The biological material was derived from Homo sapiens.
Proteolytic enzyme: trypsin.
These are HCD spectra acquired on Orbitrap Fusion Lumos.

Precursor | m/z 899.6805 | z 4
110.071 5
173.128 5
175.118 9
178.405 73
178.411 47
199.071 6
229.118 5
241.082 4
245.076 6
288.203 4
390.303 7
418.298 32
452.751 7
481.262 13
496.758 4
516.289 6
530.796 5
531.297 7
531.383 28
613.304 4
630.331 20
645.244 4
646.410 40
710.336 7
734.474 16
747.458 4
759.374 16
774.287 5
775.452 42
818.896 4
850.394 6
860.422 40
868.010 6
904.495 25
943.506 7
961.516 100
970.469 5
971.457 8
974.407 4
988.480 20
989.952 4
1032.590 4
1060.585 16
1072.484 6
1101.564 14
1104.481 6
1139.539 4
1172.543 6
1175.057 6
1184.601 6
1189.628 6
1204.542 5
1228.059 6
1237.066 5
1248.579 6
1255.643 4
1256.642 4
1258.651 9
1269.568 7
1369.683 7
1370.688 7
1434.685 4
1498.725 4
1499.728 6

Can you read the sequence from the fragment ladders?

For the precursor at m/z 899.6805 in charge state 4+, the neutral mass is 3594.693 Da.

Reading from the C-terminal end, the y series starts at water plus a proton (19.018):
y1 175.118: +156.100 = R
y2 288.203: +113.085 = L/I
y4 516.289: +228.086 = a gap that could be M + P, or N + N
y5 630.331: +114.042 = N
y6 759.374: +129.043 = E
y7 860.422: +101.048 = T
y8 988.480: +128.058 = Q
y9 1101.564: +113.084 = L/I
How far from the last y ion to MH+? 2494.14 = a gap that this step does not resolve

Reading the b ions from the N-terminus, with a proton (1.007) as the start:
b1 418.298: +417.291 = L/I with the terminal +304.21
b2 531.383: +113.085 = L/I
b3 646.410: +115.027 = D
b4 775.452: +129.042 = E
b5 904.495: +129.043 = E
b6 961.516: +57.021 = G
b7 1060.585: +99.069 = V
b8 1189.628: +129.043 = E

Given the precursor mass, the b ion at 1189.628 and the y ion at 1101.564 break bonds that are 1305.52 apart: a gap that this step does not resolve

The steps fix (tmtpro)-LLDEEGVE[1305.52 Da]LQTEN[228.086 Da]LR, where a mass stands for residues that they leave open. Read L as L or I.

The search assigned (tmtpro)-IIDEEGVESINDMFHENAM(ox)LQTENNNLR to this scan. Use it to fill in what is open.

1305.52 Da is SINDMFHENAM(ox), whose residues add up to 1305.512.
228.086 Da is NN, whose residues add up to 228.086.
Peptide mass: 3594.689 Da (calculated).

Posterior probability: 0.90
Could also be: (tmtpro)-IIDEEGVESINDM(ox)FHENAMLQTENNNLR, probability 0.05
Peak identities for the first candidate: 175.118 y1; 288.203 y2; 516.289 y4; 630.331 y5; 759.374 y6; 860.422 y7; 988.480 y8; 1101.564 y9; 850.394 y14^2+; 418.298 b1; 531.383 b2; 646.410 b3; 775.452 b4; 904.495 b5; 961.516 b6; 1060.585 b7; 1189.628 b8; 613.304 y5-17; 970.469 y8-18; 971.457 y8-17; 1184.601 y10-64; 1255.643 y11-64; 1369.683 y12-64; 1498.725 y13-64; 943.506 b6-18; 1258.651 b9-18; 390.303 a1; 747.458 a4; 1032.590 a7; 229.118 internal ID; 245.076 internal DE; 110.071 imm H; 1256.642 y11-64 iso1; 1370.688 y12-64 iso1; 1499.728 y13-64 iso1